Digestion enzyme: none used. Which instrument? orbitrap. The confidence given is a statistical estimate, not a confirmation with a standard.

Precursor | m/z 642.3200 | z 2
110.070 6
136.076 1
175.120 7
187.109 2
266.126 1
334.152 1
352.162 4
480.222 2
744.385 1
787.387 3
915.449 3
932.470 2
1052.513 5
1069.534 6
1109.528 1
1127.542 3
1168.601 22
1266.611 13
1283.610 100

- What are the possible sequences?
    DVHQYFYRR, 99%

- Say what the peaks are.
  175.120,y(1)
932.470,y(6)
1069.534,y(7)
1168.601,y(8)
352.162,b(3)
480.222,b(4)
1109.528,b(8)
787.387,y(5)-NH3
915.449,y(6)-NH3
1052.513,y(7)-NH3
334.152,b(3)-H2O
187.109,a(2)
110.070,imm(H)
136.076,imm(Y)

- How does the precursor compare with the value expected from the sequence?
  Calculation gives m/z 642.3176, hence an error of +3.7 ppm.

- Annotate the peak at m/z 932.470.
  m/z 932.470 is y(6): the last 6 residues (QYFYRR), charge 1+.

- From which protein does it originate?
  Deubiquitinating protein VCPIP1 (VCPIP1, Q96JH7), residues 434 to 442.

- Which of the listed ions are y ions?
  y1, y6, y7 and y8.